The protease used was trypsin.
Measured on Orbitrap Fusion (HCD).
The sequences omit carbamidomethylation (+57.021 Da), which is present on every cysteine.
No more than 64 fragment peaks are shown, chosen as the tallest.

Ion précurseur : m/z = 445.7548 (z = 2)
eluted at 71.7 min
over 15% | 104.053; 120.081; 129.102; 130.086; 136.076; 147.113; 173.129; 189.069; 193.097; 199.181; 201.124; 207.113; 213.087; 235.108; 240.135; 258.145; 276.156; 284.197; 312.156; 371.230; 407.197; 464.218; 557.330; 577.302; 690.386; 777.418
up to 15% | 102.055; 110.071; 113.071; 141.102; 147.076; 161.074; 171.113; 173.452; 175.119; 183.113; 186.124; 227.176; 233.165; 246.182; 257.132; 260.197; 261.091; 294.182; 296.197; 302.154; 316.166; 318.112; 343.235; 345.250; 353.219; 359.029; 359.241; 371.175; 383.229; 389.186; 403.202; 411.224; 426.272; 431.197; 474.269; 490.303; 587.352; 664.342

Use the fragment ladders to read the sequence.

At charge 2+, a precursor m/z of 445.7548 gives a neutral mass of 889.495 Da.

Starting from water plus a proton (19.018), the y series reads from the C-terminus:
y1 147.113: +128.095 = K
y2 276.156: +129.043 = E
y3 407.197: +131.041 = M
y4 464.218: +57.021 = G
y5 577.302: +113.084 = L/I
y6 690.386: +113.084 = L/I
y7 777.418: +87.032 = S
From the final y ion to the full peptide (MH+): 113.08 = L/I

matched_peptide = ISIIGMEK; calculated_mass = 889.494 Da. Telling L from I takes more than these masses.

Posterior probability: 0.99
Marked peaks:
* 102.055 = E immonium
* 104.053 = M immonium
* 129.102 = y1-H2O
* 130.086 = y1-NH3
* 147.113 = y1
* 161.074 = int. GM-CO
* 171.113 = int. IG
* 173.129 = a2
* 183.113 = b2-H2O
* 189.069 = int. GM
* 199.181 = int. II-CO
* 201.124 = b2
* 227.176 = int. II
* 258.145 = y2-H2O
* 261.091 = int. ME
* 276.156 = y2
* 284.197 = int. IIG
* 296.197 = b3-H2O
* 302.154 = int. IGM
* 318.112 = int. GME
* 371.230 = int. SIIG
* 389.186 = y3-H2O
* 407.197 = y3
* 431.197 = int. IGME
* 464.218 = y4
* 577.302 = y5
* 690.386 = y6
* 777.418 = y7